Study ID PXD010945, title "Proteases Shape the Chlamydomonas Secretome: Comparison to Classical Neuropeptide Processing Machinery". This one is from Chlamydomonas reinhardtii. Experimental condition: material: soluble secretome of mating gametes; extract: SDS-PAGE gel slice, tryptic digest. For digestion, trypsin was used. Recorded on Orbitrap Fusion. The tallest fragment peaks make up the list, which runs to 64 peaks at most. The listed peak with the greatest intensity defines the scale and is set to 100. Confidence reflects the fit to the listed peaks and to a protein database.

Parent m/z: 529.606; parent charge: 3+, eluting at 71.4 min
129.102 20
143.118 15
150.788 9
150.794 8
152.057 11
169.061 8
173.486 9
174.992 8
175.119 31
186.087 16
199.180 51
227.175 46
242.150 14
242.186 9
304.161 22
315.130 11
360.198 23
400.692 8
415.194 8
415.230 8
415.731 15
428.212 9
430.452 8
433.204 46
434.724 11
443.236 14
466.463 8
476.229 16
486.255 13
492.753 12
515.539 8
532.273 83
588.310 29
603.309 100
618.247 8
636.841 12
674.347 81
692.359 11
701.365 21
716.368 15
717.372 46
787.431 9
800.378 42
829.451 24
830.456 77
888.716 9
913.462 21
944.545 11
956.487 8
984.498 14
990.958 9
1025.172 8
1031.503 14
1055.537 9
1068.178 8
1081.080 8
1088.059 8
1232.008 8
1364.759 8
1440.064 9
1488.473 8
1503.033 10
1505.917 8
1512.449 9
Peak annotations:
m/z 603.309: y(5)
m/z 532.273: y(4)
m/z 674.347: y(6)
m/z 433.204: y(3)
m/z 800.378: b(7)
m/z 175.119: y(1)
m/z 304.161: y(2)
m/z 701.365: y(12)^2
m/z 913.462: b(8)
m/z 186.087: b(2)
m/z 984.498: b(9)
m/z 242.150: int. AAV
m/z 1031.503: y(9)
m/z 486.255: int. ELKD
m/z 492.753: b(9)^2
m/z 636.841: y(11)^2
m/z 315.130: b(3)
m/z 692.359: y(12)-H2O^2
m/z 787.431: y(7)
m/z 428.212: b(4)
m/z 242.186: int. LK
m/z 1055.537: b(10)
m/z 169.061: b(2)-NH3
m/z 415.194: y(3)-H2O
m/z 400.692: b(7)^2
Ranked matches: {"GQELKDELAAVEER": "99%"}
Modifications: none
Elemental formula: C66H111N19O26
Monoisotopic mass: 1585.7948 Da
Intensity explained: 50%
Protein: serine--tRNA ligase (CHLRE_02g082877v5, A0A2K3E0P9)
Protein positions: 62-75
Species: Chlamydomonas reinhardtii
Order not shown by the fragments: G1-Q2, D6-E7